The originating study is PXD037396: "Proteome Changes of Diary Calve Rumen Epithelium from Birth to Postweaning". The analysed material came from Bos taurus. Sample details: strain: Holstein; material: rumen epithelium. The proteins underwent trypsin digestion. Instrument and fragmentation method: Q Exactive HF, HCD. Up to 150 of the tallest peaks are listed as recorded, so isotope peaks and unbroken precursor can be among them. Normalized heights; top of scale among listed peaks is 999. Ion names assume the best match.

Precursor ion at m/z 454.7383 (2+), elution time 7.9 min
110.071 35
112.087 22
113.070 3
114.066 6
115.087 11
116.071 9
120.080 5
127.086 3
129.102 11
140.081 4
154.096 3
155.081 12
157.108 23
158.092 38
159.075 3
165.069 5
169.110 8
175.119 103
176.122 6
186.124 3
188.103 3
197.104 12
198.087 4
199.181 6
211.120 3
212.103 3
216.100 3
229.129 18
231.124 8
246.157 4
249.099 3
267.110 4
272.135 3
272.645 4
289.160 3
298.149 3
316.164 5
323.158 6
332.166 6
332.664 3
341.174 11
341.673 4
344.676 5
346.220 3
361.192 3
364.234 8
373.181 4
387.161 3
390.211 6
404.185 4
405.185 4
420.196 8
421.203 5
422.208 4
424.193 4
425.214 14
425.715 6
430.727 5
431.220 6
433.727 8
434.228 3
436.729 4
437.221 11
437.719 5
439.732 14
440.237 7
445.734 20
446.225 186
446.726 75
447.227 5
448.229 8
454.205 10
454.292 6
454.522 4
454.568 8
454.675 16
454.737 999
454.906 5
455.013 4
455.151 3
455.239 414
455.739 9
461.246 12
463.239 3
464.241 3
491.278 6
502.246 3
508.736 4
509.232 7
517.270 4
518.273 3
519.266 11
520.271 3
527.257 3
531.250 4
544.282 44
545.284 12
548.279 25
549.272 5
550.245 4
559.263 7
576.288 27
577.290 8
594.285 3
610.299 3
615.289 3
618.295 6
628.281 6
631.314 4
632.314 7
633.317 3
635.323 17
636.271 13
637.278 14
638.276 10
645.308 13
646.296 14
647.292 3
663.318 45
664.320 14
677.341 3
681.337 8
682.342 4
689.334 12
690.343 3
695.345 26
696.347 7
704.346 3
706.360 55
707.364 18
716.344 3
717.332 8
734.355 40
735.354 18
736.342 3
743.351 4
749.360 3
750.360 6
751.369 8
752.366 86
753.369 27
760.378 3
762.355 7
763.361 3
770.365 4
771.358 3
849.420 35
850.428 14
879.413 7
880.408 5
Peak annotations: 112.09 (imm R-NH3), 120.08 (imm F), 157.11 (y1-H2O), 158.09 (y1-NH3), 159.08 (int SA), 175.12 (y1), 176.12 (y1 isotope), 197.10 (b2-NH3), 198.09 (int SAG-H2O), 216.10 (int SAG), 229.13 (y2-NH3), 231.12 (y5 2+), 246.16 (y2), 316.16 (y3-NH3), 323.16 (b7-H2O 2+), 332.17 (b7 2+), 361.19 (b3), 373.18 (y4-NH3), 390.21 (y4), 445.73 (precursor-H2O 2+), 446.23 (precursor-NH3 2+), 446.73 (precursor-NH3 2+ isotope), 447.23 (precursor-NH3 2+ 2nd isotope), 448.23 (b4), 454.74 (precursor 2+), 461.25 (y5), 502.25 (b5-NH3), 519.27 (b5), 520.27 (b5 isotope), 531.25 (y6-NH3), 548.28 (y6), 559.26 (b6-NH3), 576.29 (b6), 577.29 (b6 isotope), 635.32 (a7), 645.31 (b7-H2O), 646.30 (b7-NH3), 663.32 (b7), 664.32 (b7 isotope), 677.34 (y7-H2O), 695.35 (y7), 696.35 (y7 isotope), 706.36 (a8), 707.36 (a8 isotope), 716.34 (b8-H2O), 717.33 (b8-NH3), 734.36 (b8), 735.35 (b8 isotope), 752.37 (y8), 753.37 (y8 isotope)
Candidate peptides:
#1 RGFSAGSAR, confident, 99%
Modified residues: none; Monoisotopic mass: 907.4624 Da; Precursor error: -0.4 ppm; Explained intensity: 66%; Cleavages seen: 8 of 8; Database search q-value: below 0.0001; Residues whose order the peaks leave open: none